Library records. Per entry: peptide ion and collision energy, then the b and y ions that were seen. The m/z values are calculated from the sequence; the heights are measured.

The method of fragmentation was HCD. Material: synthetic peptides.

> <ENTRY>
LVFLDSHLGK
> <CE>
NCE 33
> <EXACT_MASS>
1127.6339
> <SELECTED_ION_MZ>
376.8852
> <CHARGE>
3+
Peak m/z | rel. int. % | Ion
----- | ----- | -----
147.113 | 69 | y1
204.134 | 43 | y2
213.160 | 30 | b2
317.218 | 53 | y3
385.214 | 15 | y7(2+)
454.277 | 24 | y4
541.309 | 39 | y5
656.336 | 100 | y6
769.420 | 53 | y7
916.489 | 11 | y8
END

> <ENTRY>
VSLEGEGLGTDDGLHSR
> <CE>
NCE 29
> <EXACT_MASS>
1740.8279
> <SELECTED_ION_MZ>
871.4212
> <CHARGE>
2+
Peak m/z | rel. int. % | Ion
----- | ----- | -----
175.119 | 7 | y1
187.108 | 9 | b2
262.151 | 17 | y2
300.192 | 6 | b3
399.210 | 23 | y3
429.234 | 7 | b4
479.223 | 3 | y9(2+)
512.294 | 3 | y4
564.276 | 4 | y11(2+)
569.315 | 42 | y5
615.298 | 6 | b6
628.797 | 3 | y12(2+)
657.308 | 17 | y13(2+)
672.320 | 7 | b7
684.342 | 26 | y6
721.829 | 21 | y14(2+)
778.371 | 12 | y15(2+)
799.369 | 15 | y7
821.887 | 11 | y16(2+)
842.425 | 3 | b9
900.417 | 21 | y8
957.438 | 100 | y9
1070.522 | 20 | y10
1127.544 | 77 | y11
1173.527 | 3 | b12
1256.587 | 13 | y12
1313.608 | 59 | y13
1442.651 | 16 | y14
END

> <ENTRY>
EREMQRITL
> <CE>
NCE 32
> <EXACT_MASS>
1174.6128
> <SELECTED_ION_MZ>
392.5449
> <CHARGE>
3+
Peak m/z | rel. int. % | Ion
----- | ----- | -----
132.102 | 36 | y1
233.150 | 13 | y2
286.151 | 10 | b2
415.194 | 21 | b3
415.701 | 100 | b6(2+)
472.243 | 10 | b7(2+)
502.335 | 18 | y4
522.766 | 9 | b8(2+)
546.234 | 13 | b4
630.393 | 16 | y5
674.293 | 13 | b5
END

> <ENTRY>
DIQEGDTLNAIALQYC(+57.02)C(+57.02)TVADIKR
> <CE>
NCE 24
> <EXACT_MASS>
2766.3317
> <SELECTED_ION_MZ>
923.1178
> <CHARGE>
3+
Peak m/z | rel. int. % | Ion
----- | ----- | -----
175.119 | 5 | y1
229.118 | 32 | b2
303.214 | 2 | y2
357.177 | 35 | b3
416.298 | 8 | y3
486.219 | 18 | b4
531.325 | 3 | y4
543.241 | 5 | b5
561.773 | 3 | y9(2+)
602.362 | 7 | y5
643.305 | 7 | y10(2+)
658.268 | 2 | b6
701.430 | 2 | y6
707.334 | 7 | y11(2+)
759.316 | 3 | b7
763.876 | 9 | y12(2+)
799.395 | 16 | y13(2+)
802.478 | 3 | y7
855.937 | 16 | y14(2+)
872.400 | 2 | b8
891.456 | 14 | y15(2+)
948.477 | 41 | y16(2+)
962.509 | 3 | y8
1005.019 | 22 | y17(2+)
1055.543 | 25 | y18(2+)
1057.480 | 2 | b10
1113.056 | 23 | y19(2+)
1122.539 | 7 | y9
1141.567 | 100 | y20(2+)
1206.088 | 85 | y21(2+)
1270.118 | 24 | y22(2+)
1285.603 | 9 | y10
1413.661 | 7 | y11
1526.745 | 6 | y12
1597.782 | 8 | y13
1781.904 | 1 | y15
END

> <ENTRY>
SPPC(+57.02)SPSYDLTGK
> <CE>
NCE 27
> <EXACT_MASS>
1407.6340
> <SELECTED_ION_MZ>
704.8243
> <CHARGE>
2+
Peak m/z | rel. int. % | Ion
----- | ----- | -----
147.113 | 2 | y1
185.092 | 59 | b2
204.134 | 8 | y2
282.145 | 7 | b3
305.182 | 8 | y3
418.266 | 8 | y4
442.175 | 9 | b4
529.208 | 9 | b5
533.293 | 3 | y5
564.255 | 2 | y10(2+)
612.782 | 79 | y11(2+)
661.308 | 100 | y12(2+)
783.388 | 2 | y7
880.441 | 31 | y8
967.473 | 21 | y9
991.383 | 3 | b9
1104.467 | 2 | b10
1127.504 | 14 | y10
1205.514 | 1 | b11
1224.557 | 100 | y11
END